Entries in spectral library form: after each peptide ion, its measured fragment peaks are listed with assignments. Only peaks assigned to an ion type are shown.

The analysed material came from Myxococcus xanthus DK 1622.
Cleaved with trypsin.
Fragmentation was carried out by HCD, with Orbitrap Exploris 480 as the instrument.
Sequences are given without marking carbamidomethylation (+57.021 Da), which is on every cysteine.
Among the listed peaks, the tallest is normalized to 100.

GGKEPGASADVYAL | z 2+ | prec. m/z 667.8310
* 263.140 6.1 <VY internal>
* 274.103 14.7 <SAD internal>
* 354.178 15.0 <b4-18>
* 366.205 16.1 <y3>
* 372.188 32.3 <b4>
* 373.173 8.1 <SADV internal>
* 378.166 4.6 <DVY internal>
* 435.702 38.1 <b10(2+)>
* 449.204 7.5 <ADVY internal>
* 476.231 9.3 <b11-18(2+)>
* 485.236 32.8 <b11(2+)>
* 499.216 28.0 <PGASAD internal>
* 557.763 8.5 <b12-18(2+)>
* 566.768 23.6 <b12(2+)>
* 579.283 7.0 <b7-18>
* 593.281 9.5 <b13-18(2+)>
* 597.300 23.3 <b7>
* 602.286 27.5 <b13(2+)>
* 684.328 11.4 <b8>
* 755.368 10.6 <b9>
* 852.389 5.8 <b10-18>
* 870.395 59.8 <b10>
* 951.452 15.4 <b11-18>
* 963.478 15.2 <y10>
* 969.465 100.0 <b11>
* 1114.518 11.1 <b12-18>
* 1132.528 56.6 <b12>
* 1203.562 16.3 <b13>
Confidence in the match: confident